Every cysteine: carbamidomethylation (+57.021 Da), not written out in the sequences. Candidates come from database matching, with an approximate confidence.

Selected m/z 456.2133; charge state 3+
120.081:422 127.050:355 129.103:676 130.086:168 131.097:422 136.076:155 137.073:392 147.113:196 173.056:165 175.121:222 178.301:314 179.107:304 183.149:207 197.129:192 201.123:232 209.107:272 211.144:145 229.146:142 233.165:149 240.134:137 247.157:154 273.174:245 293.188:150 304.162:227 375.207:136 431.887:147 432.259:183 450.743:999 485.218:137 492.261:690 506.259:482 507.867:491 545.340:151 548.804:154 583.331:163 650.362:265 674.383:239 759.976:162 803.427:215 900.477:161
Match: GDLT(+79.97)PEELKER
Probability: 99%
Other contenders: -
Modified residues: phosphorylation on T4
Formula: C54H92N15O24P
Theoretical neutral mass: 1365.6177 Da
Explained intensity: 34%
Cleavages seen: 8 of 10
Residues the ladder does not order: G1-D2, L3-T4
Annotation:
ion	m/z
b2	173.056
y1	175.121
y4(2+)	273.174
y2	304.162
y3	432.259
y7(2+)	450.743
y8-98(2+)	492.261
y4	545.340
y9-98(2+)	548.804
y5	674.383
y6	803.427
y7	900.477

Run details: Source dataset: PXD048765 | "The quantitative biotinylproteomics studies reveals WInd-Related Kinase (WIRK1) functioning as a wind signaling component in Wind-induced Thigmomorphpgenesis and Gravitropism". Material from Arabidopsis thaliana was analysed. Sample conditions: material: aerial parts; treatment: wind 4 m/s for 5 min; genotype: MKK1-TurboID transgenic. The instrument used was Orbitrap Fusion Lumos.